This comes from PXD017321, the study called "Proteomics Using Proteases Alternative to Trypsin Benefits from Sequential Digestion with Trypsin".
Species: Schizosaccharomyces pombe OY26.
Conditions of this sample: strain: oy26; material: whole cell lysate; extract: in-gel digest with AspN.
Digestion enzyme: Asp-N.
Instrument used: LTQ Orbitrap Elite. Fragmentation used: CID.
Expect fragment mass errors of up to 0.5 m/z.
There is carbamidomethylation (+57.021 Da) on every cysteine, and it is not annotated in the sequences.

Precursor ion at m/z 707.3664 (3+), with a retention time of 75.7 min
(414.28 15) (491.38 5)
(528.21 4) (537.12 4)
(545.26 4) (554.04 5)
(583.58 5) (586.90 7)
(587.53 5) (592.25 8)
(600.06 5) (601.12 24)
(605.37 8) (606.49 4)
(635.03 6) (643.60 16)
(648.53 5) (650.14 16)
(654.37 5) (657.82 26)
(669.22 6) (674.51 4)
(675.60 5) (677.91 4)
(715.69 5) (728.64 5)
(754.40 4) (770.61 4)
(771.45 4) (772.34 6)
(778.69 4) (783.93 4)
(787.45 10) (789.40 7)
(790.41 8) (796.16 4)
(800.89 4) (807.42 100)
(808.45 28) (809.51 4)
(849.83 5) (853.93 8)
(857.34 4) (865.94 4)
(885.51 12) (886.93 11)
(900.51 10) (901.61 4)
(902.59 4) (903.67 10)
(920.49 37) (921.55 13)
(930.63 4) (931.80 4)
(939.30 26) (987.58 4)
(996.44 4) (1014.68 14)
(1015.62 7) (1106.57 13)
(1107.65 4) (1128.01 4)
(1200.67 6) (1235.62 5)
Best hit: DKAVKETIEWLDSNTTAAK (prob. 0.99)
PTMs: none
Share of listed intensity explained: 63%
Backbone bonds with an ion: 11 of 18
Protein's organism: Schizosaccharomyces pombe
Neutral mass: 2119.077 Da
Stretches of unproven order: D1-K2, K5-I8, D12-S13, T16-A18
Assigned peaks: b4 414.28, y5 491.38, b10++ 601.12, y6 605.37, y6 isotope 606.49, b6-NH3 654.37, b11++ 657.82, b7-H2O 754.40, y8-H2O 789.40, y8 807.42, y8 isotope 808.45, y15++ 853.93, b15++ 865.94, b8 885.51, y16++ 903.67, y9 920.49, y9 isotope 921.55, y17++ 939.30, b18++ 987.58, b9 1014.68, b9 isotope 1015.62, y10 1106.57, y10 isotope 1107.65, b10 1200.67, y11 1235.62